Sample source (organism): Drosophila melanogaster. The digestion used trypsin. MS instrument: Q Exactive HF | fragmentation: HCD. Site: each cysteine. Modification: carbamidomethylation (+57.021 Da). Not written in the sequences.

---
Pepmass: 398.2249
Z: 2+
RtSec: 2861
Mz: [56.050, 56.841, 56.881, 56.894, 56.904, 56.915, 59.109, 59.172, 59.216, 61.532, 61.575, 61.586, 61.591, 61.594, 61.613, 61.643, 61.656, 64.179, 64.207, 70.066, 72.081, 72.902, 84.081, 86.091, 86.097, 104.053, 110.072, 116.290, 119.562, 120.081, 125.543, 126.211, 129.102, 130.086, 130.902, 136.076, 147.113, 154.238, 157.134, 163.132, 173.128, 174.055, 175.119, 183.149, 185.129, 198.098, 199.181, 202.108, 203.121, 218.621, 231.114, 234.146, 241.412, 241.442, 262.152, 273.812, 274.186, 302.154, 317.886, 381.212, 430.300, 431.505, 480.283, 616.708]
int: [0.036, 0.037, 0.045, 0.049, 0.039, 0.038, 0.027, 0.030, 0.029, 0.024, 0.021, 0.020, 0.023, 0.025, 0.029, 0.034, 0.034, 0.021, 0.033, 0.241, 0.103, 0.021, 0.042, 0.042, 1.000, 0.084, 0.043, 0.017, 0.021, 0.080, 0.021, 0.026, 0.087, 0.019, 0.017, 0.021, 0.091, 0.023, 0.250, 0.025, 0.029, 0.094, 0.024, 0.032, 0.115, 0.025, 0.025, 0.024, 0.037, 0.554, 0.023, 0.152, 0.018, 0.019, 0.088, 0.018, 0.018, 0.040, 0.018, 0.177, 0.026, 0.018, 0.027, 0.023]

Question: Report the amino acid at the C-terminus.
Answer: The residue is lysine (K).

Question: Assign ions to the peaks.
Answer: 147.113: y1 +K; 234.146: y2 +S; 381.212: y3 +F; 480.283: y4 +V; 185.129: b2 +LA; 129.102: y1-H2O; 130.086: y1-NH3; 157.134: a2; 203.121: MV-CO internal; 231.114: MV internal; 302.154: AMV internal; 72.081: immonium V; 84.081: immonium K-NH3; 86.097: immonium L/I; 104.053: immonium M; 120.081: immonium F

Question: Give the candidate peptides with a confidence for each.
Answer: LAMVFSK
Assignment confidence: 0.98

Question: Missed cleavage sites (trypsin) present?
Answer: The peptide contains none.

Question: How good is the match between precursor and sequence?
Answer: The m/z should be 398.2253 in theory, so the error is -1.0 ppm.

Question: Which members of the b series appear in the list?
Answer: b2.